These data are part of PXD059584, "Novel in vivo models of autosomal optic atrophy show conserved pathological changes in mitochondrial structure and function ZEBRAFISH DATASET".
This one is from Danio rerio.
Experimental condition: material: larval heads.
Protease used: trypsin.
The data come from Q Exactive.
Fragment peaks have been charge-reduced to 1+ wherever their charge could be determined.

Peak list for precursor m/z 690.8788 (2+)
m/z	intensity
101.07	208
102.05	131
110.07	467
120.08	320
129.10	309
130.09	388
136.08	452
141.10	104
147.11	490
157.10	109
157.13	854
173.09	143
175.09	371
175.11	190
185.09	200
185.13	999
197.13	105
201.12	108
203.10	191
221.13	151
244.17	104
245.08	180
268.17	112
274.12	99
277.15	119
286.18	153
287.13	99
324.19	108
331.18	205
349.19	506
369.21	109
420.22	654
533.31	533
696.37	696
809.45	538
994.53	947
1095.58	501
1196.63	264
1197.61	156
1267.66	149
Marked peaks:
| m/z | ion |
|---|---|
| 147.11 | y1 |
| 349.19 | y2 |
| 420.22 | y3 |
| 533.31 | y4 |
| 696.37 | y5 |
| 809.45 | y6 |
| 994.53 | y8 |
| 1095.58 | y9 |
| 1196.63 | y10 |
| 1267.66 | y11 |
| 185.13 | b2 |
| 286.18 | b3 |
| 129.10 | y1-18 |
| 130.09 | y1-17 |
| 331.18 | y2-18 |
| 268.17 | b3-18 |
| 369.21 | b4-18 |
| 157.13 | a2 |
| 173.09 | internal AT |
| 175.11 | internal TT-28 |
| 185.09 | internal TT-18 |
| 203.10 | internal TT |
| 274.12 | internal AW(+15.99) |
| 277.15 | internal LY |
| 287.13 | internal TGQ |
| 101.07 | immonium Q |
| 136.08 | immonium Y |
ID: LATTGQLYLAW(+15.99)K [fairly high]
Formula: C65H101N15O18
Calculated monoisotopic mass: 1379.7449 Da
Precursor error: -1.3 ppm
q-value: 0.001
Precursor neutral mass: 1379.743 Da
Residues the ladder does not order: G5-Q6